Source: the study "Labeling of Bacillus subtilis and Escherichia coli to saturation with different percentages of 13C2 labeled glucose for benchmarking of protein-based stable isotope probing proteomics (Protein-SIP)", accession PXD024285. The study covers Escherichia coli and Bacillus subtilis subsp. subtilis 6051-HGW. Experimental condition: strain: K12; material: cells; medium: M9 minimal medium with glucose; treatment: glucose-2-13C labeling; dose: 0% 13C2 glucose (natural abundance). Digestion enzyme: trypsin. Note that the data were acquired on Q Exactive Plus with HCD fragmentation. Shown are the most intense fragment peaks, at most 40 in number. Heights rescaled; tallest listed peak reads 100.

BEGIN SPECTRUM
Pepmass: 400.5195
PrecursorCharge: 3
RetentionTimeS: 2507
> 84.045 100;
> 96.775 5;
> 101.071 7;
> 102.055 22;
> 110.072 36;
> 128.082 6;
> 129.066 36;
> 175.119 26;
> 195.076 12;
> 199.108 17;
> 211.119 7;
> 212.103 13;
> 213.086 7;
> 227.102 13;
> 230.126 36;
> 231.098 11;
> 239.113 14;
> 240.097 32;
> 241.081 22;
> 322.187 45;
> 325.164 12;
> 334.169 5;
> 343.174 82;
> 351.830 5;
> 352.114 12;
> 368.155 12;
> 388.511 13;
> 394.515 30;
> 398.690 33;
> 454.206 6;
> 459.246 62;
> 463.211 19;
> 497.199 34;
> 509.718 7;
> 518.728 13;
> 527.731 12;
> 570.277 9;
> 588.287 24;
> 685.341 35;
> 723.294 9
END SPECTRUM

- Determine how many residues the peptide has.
  It has 9 residues.

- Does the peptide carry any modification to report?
  Negative.

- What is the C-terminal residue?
  Arginine, symbol R.

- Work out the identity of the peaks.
  E-H2O immonium = 84.045, a1 = 101.071, E immonium = 102.055, H immonium = 110.072, y1 = 175.119, int. EP-CO = 199.108, int. EP = 227.102, y3++ = 230.126, b2-H2O = 239.113, b2-NH3 = 240.097, y2 = 322.187, y5-H2O++ = 334.169, y5++ = 343.174, b3-H2O = 368.155, precursor-H2O+++ = 394.515, y6-H2O++ = 398.690, y3 = 459.246, y7-H2O++ = 463.211, b4-H2O = 497.199, y8-NH3++ = 527.731, y4-H2O = 570.277, y4 = 588.287, y5 = 685.341, b6-H2O = 723.294

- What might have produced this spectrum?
  QQEEPEHFR
Match confidence: very high, 99%

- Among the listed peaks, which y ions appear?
  y1, y2, y3, y4 and y5.

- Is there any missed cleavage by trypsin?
  None.